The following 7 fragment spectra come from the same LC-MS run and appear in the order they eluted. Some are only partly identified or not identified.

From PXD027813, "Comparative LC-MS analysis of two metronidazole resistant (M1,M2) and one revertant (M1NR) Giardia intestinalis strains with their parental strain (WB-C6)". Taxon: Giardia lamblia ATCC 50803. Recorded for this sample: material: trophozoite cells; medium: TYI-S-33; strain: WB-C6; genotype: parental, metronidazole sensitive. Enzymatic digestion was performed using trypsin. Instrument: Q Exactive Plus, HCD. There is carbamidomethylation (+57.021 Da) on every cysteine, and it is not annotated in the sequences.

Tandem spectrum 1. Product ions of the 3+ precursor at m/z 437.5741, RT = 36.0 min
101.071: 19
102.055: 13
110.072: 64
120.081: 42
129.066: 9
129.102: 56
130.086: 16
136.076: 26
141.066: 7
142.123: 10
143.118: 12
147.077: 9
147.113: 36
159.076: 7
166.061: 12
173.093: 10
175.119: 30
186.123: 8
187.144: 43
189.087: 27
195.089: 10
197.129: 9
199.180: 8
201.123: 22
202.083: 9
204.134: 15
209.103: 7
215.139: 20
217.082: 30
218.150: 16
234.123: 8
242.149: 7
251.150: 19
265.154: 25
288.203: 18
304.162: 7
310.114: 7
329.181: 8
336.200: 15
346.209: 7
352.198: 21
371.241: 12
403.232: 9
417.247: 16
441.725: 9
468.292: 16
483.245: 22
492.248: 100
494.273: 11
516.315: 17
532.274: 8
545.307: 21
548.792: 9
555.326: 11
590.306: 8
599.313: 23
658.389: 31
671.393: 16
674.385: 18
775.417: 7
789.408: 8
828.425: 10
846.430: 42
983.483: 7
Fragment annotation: y1 +K = 147.113; y2 +A = 218.150; y3 +Q = 346.209; y5 +GL = 516.315; y7 +GT = 674.385; y8 +N[+0.9840] = 789.408; y9 +G = 846.430; y10 +H = 983.483; y10(2+) = 492.248; y11(2+) +I = 548.792; y12(2+) +T = 599.313; b2 +IT = 215.139; y1-18 = 129.102; y1-17 = 130.086; y2-17 = 201.123; y3-17 = 329.181; y9-18 = 828.425; y10-18(2+) = 483.245; y12-18(2+) = 590.306; b2-18 = 197.129; a2 = 187.144; int(GT-18) = 141.066; int(GT) = 159.076; int(HG) = 195.089; int(LQ) = 242.149; int(IH) = 251.150; int(HGN[+0.9840]) = 310.114; int(TIH) = 352.198; imm. Q = 101.071; imm. H = 110.072
Peptide: ITIHGN[+0.9840]GTGLQAK, 0.99

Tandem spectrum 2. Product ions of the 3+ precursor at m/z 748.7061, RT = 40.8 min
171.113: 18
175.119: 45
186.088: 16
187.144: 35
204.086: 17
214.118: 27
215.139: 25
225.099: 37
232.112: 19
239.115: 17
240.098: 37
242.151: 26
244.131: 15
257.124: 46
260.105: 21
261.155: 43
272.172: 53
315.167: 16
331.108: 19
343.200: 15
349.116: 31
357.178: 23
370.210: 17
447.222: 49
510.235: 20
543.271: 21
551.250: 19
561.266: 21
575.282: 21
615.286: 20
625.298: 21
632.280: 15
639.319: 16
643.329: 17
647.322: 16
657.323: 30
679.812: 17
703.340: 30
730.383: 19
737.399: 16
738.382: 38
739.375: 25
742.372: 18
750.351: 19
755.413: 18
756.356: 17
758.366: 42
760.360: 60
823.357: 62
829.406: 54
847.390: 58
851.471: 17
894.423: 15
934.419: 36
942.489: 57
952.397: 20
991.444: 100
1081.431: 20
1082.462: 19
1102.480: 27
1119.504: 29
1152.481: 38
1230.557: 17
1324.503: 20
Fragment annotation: y3 +GGK = 261.155; y5 +GE = 447.222; y6 +Q = 575.282; y8 +GA = 703.340; y9 +G = 760.360; y10 +S = 847.390; y11 +S = 934.419; y12 +G = 991.444; y13 +Q = 1119.504; b2 +VN = 214.118; b3 +T = 315.167; b8 = 755.413; y3-17 = 244.131; y13-17 = 1102.480; y13-18(2+) = 551.250; y14-18(2+) = 615.286; y15-17(2+) = 679.812; b7-17 = 625.298; b8-18 = 737.399; b8-17 = 738.382; b9-17 = 851.471; parent-18(3+) = 742.372; int(GGA) = 186.088; int(ANA) = 257.124; int(IQQ) = 370.210
Peptide: VNTANAALIQQQGSSGGAQGEGGK selected as M+1, 0.99

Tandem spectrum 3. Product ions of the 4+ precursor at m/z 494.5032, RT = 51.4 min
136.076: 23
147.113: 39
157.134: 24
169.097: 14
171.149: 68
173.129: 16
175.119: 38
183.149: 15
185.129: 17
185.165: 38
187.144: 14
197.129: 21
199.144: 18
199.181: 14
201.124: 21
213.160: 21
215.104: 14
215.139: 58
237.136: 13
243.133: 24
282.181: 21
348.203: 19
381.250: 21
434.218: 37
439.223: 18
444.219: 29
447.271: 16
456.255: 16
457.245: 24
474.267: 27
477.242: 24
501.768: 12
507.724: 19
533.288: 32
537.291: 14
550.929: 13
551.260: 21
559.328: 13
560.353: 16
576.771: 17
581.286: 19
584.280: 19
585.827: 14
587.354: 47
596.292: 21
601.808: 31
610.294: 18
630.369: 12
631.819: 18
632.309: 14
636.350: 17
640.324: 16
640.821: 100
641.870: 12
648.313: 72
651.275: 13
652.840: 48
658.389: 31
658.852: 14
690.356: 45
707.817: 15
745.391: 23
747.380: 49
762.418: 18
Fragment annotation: y1 +R = 175.119; y4 +GPD = 444.219; y5 +H = 581.286; y9(2+) = 507.724; y12(2+) +ASE = 651.275; y13(2+) +L = 707.817; y15(3+) +HV = 550.929; b5 = 560.353; a2 = 183.149; y15(3+) 13C = 551.260
Peptide: IPIHVLASETSNMHGPDR selected as M+1, 0.65

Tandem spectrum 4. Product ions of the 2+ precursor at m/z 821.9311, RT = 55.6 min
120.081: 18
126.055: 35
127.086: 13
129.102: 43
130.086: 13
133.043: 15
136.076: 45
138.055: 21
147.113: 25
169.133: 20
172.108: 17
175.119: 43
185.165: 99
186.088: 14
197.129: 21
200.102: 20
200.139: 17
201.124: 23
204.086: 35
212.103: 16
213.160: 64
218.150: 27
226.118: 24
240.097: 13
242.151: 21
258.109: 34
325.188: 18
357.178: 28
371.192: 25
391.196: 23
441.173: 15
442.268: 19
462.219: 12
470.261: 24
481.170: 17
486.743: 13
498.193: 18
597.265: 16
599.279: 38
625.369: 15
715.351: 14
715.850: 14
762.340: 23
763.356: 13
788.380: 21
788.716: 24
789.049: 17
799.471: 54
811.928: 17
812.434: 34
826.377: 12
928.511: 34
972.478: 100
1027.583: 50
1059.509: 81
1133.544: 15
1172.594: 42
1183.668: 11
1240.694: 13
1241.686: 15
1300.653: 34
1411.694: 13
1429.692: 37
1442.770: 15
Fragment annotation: y1 +K = 147.113; y2 +A = 218.150; y4 +ED = 462.219; y5 +H = 599.279; y6 +Y = 762.340; y8 +PL = 972.478; y8(2+) = 486.743; y9 +S = 1059.509; y10 +L = 1172.594; y12 +GA = 1300.653; y13 +E = 1429.692; y13(2+) = 715.351; b2 +IV = 213.160; b5 +EGA = 470.261; y1-18 = 129.102; y1-17 = 130.086; y2-18 = 200.139; y2-17 = 201.124; y13-18 = 1411.694; a2 = 185.165; a5 = 442.268; int(EGA-18) = 240.097; int(GAL) = 242.151; int(EGA) = 258.109; int(VEGA) = 357.178; int(EGAL) = 371.192; imm. Y = 136.076; y13(2+) 13C = 715.850
Peptide: IVEGALSPLYHEDAK selected as M+1, 0.99

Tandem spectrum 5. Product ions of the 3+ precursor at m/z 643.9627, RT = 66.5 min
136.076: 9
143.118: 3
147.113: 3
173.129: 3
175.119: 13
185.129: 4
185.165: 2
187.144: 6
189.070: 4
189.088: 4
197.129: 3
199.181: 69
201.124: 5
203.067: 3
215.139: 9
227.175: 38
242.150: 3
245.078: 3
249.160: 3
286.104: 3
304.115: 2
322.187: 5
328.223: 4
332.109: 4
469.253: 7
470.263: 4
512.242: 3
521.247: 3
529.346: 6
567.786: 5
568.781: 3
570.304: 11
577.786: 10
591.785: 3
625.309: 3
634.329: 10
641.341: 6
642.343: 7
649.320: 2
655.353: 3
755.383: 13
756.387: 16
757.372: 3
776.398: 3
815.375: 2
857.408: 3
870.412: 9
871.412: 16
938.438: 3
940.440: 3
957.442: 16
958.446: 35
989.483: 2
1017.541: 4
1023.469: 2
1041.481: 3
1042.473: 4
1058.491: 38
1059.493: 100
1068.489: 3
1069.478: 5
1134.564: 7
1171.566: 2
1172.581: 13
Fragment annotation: y1 +K = 147.113; y8 = 938.438; y10 +PV = 1134.564; y10(2+) = 567.786; y11(2+) +Y = 649.320; y15(2+) = 871.412; b2 +GM = 189.070; imm. Y = 136.076
Peptide: GMISDEYPVSHYMVSSK, 0.45

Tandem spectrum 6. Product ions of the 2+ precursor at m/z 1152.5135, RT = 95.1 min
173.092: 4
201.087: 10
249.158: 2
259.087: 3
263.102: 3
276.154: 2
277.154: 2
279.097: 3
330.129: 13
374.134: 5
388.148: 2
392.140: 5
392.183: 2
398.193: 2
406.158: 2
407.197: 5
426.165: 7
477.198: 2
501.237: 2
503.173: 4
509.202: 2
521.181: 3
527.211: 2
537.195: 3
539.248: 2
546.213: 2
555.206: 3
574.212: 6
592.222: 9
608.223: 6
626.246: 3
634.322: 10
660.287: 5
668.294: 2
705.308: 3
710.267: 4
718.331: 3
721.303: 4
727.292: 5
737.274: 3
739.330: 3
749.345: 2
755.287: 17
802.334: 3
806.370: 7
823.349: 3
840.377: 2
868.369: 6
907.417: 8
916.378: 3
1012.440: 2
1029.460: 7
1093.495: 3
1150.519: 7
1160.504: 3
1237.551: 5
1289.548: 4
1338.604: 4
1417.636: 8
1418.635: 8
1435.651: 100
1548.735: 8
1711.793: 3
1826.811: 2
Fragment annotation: y2 +EK = 276.154; y3 +M = 407.197; y5 +NI = 634.322; y6 +D = 749.345; y7 +G = 806.370; y8 +T = 907.417; y9 +W = 1093.495; y10 +G = 1150.519; y11 +S = 1237.551; y12 +T = 1338.604; y13 +P = 1435.651; y13(2+) = 718.331; y14 +I = 1548.735; y15 +Y = 1711.793; y16 +D = 1826.811; b2 +AE = 201.087; b3 +E = 330.129; b4 +F = 477.198; b5 +D = 592.222; b6 +Y = 755.287; b7 +I = 868.369; y13-18 = 1417.636; y13-17 = 1418.635; b5-18 = 574.212; b6-18 = 737.274; a2 = 173.092; a6 = 727.292; a7 = 840.377; int(YI-28) = 249.158; int(FD) = 263.102; int(YI) = 277.154; int(DY) = 279.097; int(TGDN) = 388.148; int(DYI) = 392.183; int(EEF) = 406.158; int(FDY) = 426.165; int(FDYI) = 539.248; int(EFDY) = 555.206
Peptide: AEEFDYIPTSGWTGDNIMEK selected as M+1, 0.99

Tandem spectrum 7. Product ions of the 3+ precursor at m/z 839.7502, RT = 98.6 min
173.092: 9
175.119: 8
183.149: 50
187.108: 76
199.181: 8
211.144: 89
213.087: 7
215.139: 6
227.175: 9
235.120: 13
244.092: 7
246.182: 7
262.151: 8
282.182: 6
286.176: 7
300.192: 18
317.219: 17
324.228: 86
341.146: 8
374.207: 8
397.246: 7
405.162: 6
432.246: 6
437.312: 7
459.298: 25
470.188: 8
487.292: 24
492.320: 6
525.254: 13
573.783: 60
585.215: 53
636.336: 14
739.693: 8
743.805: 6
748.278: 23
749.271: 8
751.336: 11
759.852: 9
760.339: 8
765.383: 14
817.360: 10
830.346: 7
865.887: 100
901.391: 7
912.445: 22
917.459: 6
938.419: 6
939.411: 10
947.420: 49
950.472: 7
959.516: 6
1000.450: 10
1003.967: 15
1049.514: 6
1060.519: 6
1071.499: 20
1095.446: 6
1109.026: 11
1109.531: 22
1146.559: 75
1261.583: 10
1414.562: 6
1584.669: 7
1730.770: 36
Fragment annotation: y2 +VK = 246.182; y3 +A = 317.219; y4 +D = 432.246; y6 +GF = 636.336; y7 +E = 765.383; y8 +F = 912.445; y9 +H = 1049.514; y9(2+) = 525.254; y10 +P = 1146.559; y10(2+) = 573.783; y11 +D = 1261.583; y13(2+) +QE = 759.852; y14(2+) +D = 817.360; y15 +P = 1730.770; y15(2+) = 865.887; y16(2+) +Y = 947.420; y17(2+) +L = 1003.967; y19(2+) +PL = 1109.026; y19(3+) = 739.693; b2 +SV = 187.108; b3 +L = 300.192; b4 +P = 397.246; y13-17(2+) = 751.336; y16-18(2+) = 938.419; b3-18 = 282.182; b5-18 = 492.320; int(LP-28) = 183.149; int(LL-28) = 199.181; int(LP) = 211.144; int(PD) = 213.087; int(LL) = 227.175; int(PH) = 235.120; int(DQ) = 244.092; int(LPL) = 324.228; int(PDQ) = 341.146; int(LYP) = 374.207; int(LPLL) = 437.312; int(PDQE) = 470.188; int(PLLY) = 487.292; int(PDQED) = 585.215; y19(2+) 13C = 1109.531
Peptide: SVLPLLYPDQEDPHFEGFDAVK selected as M+1, 0.99